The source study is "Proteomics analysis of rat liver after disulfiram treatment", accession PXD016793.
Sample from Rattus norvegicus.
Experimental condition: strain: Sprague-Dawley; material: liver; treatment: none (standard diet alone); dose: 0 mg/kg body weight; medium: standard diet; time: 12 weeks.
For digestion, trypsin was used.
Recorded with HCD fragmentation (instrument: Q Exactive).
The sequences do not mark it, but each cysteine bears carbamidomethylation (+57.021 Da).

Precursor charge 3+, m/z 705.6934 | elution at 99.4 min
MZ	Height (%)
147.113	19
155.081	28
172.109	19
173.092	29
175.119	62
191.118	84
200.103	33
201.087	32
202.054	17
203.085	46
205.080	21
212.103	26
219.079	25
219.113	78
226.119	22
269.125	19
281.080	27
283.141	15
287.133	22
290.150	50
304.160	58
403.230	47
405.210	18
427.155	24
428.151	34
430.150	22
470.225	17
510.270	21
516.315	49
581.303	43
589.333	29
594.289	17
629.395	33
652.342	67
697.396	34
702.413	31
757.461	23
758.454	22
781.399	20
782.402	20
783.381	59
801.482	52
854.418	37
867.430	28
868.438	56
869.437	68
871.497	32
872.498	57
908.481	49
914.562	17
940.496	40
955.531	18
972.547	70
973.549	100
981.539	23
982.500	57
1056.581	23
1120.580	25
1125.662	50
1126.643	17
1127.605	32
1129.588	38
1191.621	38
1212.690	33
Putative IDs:
1. AEATTLHIAPQGAAMAASTFR | 0.90
Mods: none | Calculated monoisotopic mass: 2114.0579 Da | Mass error: +0.2 ppm | Explained intensity: 17% | Backbone bonds with an ion: 8 of 20 | Precursor neutral mass: 2114.058 Da | Order not fixed by the main ion series: A1-E2, A3-A9, P10-A13, S18-F20
Peaks accounted for: 173.092 = a(2), 175.119 = y(1), 201.087 = b(2), 510.270 = y(4), 581.303 = y(5), 652.342 = y(6), 783.381 = y(7), 854.418 = y(8), 908.481 = b(9)
Apparently also in the isolation window: AFAM(+15.99)TNQILVER (2+, m/z 704.86): 219.113 = b(2), 290.150 = b(3), 304.160 = y(2), 403.230 = y(3), 516.315 = y(4), 629.395 = y(5), 757.461 = y(6), 871.497 = y(7), 972.547 = y(8)